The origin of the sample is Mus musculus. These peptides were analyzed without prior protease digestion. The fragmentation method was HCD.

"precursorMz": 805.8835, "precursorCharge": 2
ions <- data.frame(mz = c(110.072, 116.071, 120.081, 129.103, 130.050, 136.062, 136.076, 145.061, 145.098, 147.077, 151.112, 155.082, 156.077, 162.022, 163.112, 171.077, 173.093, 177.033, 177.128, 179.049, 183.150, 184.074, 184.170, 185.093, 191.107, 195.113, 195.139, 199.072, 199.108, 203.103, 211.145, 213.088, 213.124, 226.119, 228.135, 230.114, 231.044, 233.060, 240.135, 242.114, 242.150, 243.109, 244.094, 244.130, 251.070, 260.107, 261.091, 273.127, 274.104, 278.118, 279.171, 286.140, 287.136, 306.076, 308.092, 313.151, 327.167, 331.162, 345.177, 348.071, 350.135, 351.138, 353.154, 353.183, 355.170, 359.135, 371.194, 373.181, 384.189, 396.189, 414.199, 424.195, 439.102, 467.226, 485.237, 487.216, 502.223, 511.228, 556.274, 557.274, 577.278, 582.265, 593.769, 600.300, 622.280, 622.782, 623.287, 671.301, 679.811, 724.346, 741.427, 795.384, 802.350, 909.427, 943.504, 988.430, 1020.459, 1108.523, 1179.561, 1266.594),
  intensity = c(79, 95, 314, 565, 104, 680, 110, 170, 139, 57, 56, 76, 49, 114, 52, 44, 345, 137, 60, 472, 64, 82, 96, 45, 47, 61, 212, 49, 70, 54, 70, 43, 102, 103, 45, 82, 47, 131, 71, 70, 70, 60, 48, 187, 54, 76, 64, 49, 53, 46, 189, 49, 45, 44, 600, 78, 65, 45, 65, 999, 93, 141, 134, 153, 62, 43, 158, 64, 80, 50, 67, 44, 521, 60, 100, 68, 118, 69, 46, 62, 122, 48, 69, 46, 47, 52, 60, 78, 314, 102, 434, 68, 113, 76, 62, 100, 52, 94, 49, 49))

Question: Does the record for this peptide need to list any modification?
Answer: No reportable modification.

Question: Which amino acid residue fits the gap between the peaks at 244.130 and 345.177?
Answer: Delta = 101.047; match: threonine (T) (residue mass 101.048).

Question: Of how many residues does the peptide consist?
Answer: It has 16 residues.

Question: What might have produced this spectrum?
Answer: TAATSAAQNAFKGNQM (confident, 99%)

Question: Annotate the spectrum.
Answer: 120.081 is Imm-F; 145.098 is a2+; 155.082 is b2-H2O+; 173.093 is b2+; 226.119 is b3-H2O+; 244.130 is b3+; 260.107 is y2-H2O+; 261.091 is y2-NH3+; 278.118 is y2+; 327.167 is b4-H2O+; 345.177 is b4+; 414.199 is b5-H2O+; 485.237 is b6-H2O+; 556.274 is b7-H2O+; 577.278 is y5+; 724.346 is y6+; 795.384 is y7+; 909.427 is y8+; 1020.459 is y9-NH3+; 1108.523 is y10+; 1179.561 is y11+; 1266.594 is y12+

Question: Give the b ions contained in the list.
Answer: b2, b3 and b4.

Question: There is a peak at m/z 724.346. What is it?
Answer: The signal at m/z 724.346 corresponds to y6+, namely the last 6 residues (FKGNQM), charge 1+.